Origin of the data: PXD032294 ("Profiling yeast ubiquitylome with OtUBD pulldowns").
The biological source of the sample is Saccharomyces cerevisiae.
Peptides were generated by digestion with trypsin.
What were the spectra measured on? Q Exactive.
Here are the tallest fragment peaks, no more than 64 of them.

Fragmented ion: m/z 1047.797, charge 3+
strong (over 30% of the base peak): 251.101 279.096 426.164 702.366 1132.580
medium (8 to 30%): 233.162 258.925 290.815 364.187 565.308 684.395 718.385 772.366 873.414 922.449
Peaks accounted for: 565.308 (y5) | 702.366 (y6) | 922.449 (y8) | 1132.580 (y10) | 279.096 (b2) | 426.164 (b3) | 251.101 (a2)
Peptide: DYFLYDGYEDEINEENPLGYHGYVAR (0.60); alternatively none of these (0.40)
Precursor neutral mass: 3140.369 Da